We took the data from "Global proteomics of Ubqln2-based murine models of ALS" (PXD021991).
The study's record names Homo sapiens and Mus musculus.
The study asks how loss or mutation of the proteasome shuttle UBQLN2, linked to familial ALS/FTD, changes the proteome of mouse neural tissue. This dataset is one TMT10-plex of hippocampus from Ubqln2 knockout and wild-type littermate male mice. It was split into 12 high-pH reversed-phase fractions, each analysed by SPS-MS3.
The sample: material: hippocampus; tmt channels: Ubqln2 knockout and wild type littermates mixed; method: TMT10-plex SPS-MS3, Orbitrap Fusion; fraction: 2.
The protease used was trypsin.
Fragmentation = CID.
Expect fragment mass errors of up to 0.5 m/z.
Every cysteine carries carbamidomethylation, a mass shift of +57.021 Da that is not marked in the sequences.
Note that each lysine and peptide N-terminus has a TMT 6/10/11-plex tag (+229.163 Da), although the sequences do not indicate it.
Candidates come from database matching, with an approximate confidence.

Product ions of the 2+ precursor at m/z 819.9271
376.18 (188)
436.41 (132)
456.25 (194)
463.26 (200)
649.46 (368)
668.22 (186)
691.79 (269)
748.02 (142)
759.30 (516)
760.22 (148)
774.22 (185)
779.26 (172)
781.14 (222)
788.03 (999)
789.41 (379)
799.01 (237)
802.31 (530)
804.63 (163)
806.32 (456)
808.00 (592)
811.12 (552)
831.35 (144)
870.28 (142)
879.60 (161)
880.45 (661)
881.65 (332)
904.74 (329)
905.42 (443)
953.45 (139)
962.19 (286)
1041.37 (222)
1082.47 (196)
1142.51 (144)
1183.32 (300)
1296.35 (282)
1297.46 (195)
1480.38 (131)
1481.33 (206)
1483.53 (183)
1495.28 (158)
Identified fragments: b2+ (456.25), b5+ (759.30), b5+ isotope (760.22), y6+ (781.14), precursor-H2O++ (811.12), y7+ (880.45), y9+ (1082.47), y10+ (1183.32), y11+ (1296.35), y11+ isotope (1297.46)
Rank 1: ILTSDVFQGCNR
How sure: good, 90%
Mods: only the fixed ones
Calculated mass: 1637.8398 Da
Cleavages seen: 5 of 11
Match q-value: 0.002
Protein: von Willebrand factor (Vwf, Q8CIZ8)
Taxon: Mus musculus
Neutral mass: 1637.840 Da
Order taken from the database: S4-D5, F7-R12